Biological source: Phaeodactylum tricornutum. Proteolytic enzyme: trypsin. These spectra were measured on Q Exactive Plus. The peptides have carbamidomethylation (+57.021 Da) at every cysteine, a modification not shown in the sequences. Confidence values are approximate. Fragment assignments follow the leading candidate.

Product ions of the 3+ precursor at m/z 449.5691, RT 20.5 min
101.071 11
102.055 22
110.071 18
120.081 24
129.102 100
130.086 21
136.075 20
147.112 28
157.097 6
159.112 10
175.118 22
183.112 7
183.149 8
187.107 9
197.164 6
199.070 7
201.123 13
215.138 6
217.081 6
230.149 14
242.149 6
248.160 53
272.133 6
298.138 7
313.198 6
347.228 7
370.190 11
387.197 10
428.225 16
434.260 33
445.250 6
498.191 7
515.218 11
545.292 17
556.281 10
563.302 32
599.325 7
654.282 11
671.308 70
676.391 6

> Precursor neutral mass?
1345.685 Da, from (m/z − 1.00728) × 3.

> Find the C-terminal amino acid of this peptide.
Lysine (K)

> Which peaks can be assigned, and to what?
y1 +K 147.11 | y2 +T 248.16 | y3 +V 347.23 | y4 +S 434.26 | y5 +E 563.30 | y6 +L 676.39 | b2 +GV 157.10 | b3 +R 313.20 | b4 +D 428.23 | b5 +Q 556.28 | b6 +D 671.31 | y1-NH3 130.09 | y2-H2O 230.15 | y5-H2O 545.29 | b6-NH3 654.28 | a2 129.10 | internal SV-CO 159.11 | internal VT-H2O 183.11 | internal SV 187.11 | internal ES-H2O 199.07 | internal VT 201.12 | internal ES 217.08 | internal RD 272.13 | internal RDQD 515.22 | Q immonium 101.07 | E immonium 102.06

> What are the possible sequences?
#1 GVRDQDLESVTK 99%

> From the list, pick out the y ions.
y1, y2, y3, y4, y5 and y6.